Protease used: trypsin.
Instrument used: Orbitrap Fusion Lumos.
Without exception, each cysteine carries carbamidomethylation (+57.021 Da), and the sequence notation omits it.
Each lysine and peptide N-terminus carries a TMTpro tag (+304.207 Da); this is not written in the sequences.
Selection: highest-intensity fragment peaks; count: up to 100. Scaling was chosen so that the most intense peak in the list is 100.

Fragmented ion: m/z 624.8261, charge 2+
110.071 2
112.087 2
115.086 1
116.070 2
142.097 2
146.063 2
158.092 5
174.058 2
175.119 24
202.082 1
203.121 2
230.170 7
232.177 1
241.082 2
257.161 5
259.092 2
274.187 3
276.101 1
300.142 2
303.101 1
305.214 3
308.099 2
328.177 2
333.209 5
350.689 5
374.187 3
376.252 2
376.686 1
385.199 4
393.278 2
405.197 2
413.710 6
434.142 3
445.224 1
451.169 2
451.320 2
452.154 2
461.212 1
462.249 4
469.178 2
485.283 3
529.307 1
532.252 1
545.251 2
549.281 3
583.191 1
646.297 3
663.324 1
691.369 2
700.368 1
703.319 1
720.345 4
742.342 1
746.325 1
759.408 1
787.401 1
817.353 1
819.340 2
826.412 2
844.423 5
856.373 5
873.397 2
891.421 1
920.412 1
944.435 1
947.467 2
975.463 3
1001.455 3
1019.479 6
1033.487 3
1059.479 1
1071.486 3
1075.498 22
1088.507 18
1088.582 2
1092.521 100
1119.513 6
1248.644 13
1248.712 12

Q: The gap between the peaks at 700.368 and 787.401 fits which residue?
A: The distance between the peaks is 87.033, which fits the residue mass of serine (S), 87.032.

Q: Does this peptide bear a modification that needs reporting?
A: Yes, oxidation on H2.

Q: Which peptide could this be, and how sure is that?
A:
  AH(ox)GNSGMVR (90%)

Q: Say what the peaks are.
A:
y_1	175.119
y_2	274.187
y_4	462.249
y_5	549.281
y_6	663.324
y_7	720.345
y_8	873.397
b_1	376.252
b_2	529.307
b_4	700.368
b_4 2+	350.689
b_5	787.401
b_6	844.423
b_7	975.463
y_1-NH3	158.092
y_2-NH3	257.161
y_4-NH3	445.224
y_5-NH3	532.252
y_6-NH3	646.297
y_7-NH3	703.319
y_8-NH3	856.373
b_5-H2O 2+	385.199
b_6-H2O	826.412
b_6-H2O 2+	413.710
a_5	759.408
a_7	947.467
prec	1248.644
internal SGM	276.101
H immonium	110.071
R-NH3 immonium	112.087
whole tag	305.214

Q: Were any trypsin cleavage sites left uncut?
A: None present.

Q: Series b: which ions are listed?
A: b1, b2, b4, b5, b6 and b7.

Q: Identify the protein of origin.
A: Large ribosomal subunit protein eL33 (Rpl35a, O55142), residues 77 to 85.